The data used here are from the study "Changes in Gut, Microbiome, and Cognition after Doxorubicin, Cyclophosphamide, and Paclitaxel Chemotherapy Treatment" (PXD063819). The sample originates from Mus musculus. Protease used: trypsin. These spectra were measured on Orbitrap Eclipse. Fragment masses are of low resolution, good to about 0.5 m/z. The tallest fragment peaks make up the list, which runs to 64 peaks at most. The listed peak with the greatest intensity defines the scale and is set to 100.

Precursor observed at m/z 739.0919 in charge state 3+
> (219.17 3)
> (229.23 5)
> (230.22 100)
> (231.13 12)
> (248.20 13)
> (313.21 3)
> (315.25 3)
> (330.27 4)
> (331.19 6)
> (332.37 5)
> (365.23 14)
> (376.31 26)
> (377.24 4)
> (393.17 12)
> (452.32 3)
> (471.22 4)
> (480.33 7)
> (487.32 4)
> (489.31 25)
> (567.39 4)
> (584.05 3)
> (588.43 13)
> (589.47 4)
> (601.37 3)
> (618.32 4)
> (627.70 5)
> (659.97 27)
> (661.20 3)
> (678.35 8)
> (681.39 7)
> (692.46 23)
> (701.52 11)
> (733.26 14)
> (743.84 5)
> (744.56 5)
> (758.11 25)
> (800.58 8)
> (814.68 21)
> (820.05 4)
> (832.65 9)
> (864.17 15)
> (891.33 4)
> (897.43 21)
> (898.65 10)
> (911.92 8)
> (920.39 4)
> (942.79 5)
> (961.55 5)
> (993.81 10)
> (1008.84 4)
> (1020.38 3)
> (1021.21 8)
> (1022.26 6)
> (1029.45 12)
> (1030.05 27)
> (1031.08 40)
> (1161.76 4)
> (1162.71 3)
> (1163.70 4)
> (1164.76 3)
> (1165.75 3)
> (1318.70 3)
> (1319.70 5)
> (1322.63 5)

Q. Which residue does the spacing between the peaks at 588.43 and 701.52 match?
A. Gap: 113.09 | Match: leucine or isoleucine (L/I) | Residue mass: 113.08

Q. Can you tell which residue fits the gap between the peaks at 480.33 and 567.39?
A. Subtraction gives 87.06, which matches the residue mass of serine (S) (87.03).

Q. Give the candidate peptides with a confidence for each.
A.
- (tmt)-YSSNTDK(tmt)EMLVLK(tmt): 0.99

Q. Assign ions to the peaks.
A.
a1	365.23
y1	376.31
y1 13C	377.24
b1	393.17
a2	452.32
b2	480.33
y2	489.31
b3	567.39
y3	588.43
y3 13C	589.47
y7 2+	659.97
b4	681.39
b8 2+	692.46
y4	701.52
precursor-H2O 3+	733.26
b9 2+	758.11
b10 2+	814.68
y5	832.65
b11 2+	864.17
b6	897.43
y6	961.55

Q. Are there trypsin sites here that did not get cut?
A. No cut occurred after K7, so the count is 1.